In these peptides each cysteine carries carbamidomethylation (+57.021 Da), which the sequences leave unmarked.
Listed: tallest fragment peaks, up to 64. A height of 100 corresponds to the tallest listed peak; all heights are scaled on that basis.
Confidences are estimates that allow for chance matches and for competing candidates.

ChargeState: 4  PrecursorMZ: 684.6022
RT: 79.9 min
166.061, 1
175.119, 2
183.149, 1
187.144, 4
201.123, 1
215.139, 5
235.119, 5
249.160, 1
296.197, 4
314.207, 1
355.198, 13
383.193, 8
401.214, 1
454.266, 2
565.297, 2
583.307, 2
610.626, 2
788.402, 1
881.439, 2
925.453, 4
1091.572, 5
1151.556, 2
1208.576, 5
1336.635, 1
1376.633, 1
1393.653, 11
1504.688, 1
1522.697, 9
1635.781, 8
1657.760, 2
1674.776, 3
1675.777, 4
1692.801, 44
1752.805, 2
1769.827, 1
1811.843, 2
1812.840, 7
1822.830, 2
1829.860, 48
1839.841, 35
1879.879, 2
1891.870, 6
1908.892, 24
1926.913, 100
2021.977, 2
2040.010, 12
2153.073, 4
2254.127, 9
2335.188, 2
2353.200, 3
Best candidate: [Gln->pyro-Glu]-QTGLVTLLPHGLEGQGPEHSSGRPER, confident, 99%
Chemical formula: C117H187N37O39 | Theoretical neutral mass: 2734.3787 Da | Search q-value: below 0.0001
Assigned peaks: 175.12 is y1, 187.14 is internal TL-CO, 201.12 is internal VT, 215.14 is internal TL, 235.12 is internal PH, 296.20 is internal LVT-H2O, 314.21 is internal LVT, 355.20 is a4, 383.19 is b4, 401.21 is y3, 565.30 is b6-H2O, 583.31 is b6, 610.63 is y17+++, 788.40 is y7, 925.45 is y8, 1151.56 is y10, 1208.58 is y11, 1336.64 is y12, 1376.63 is y13-NH3, 1393.65 is y13, 1504.69 is y14-H2O, 1522.70 is y14, 1635.78 is y15, 1675.78 is y16-NH3, 1692.80 is y16, 1811.84 is y17-H2O, 1812.84 is y17-NH3, 1829.86 is y17, 1908.89 is y18-H2O, 1926.91 is y18, 2021.98 is y19-H2O, 2040.01 is y19, 2153.07 is y20, 2254.13 is y21, 2335.19 is b23, 2353.20 is y22

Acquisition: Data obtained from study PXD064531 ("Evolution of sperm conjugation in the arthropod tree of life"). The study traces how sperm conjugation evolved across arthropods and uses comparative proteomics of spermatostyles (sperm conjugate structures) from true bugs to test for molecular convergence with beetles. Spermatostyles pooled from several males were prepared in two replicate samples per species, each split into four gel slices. Sample conditions: organism: Cuerna striata; material: spermatostyles (pooled from several males); extract: SDS-PAGE gel slice, in-gel tryptic digest; fraction: gel slice 2. Digestion protease: trypsin. Measured on Orbitrap Fusion Lumos.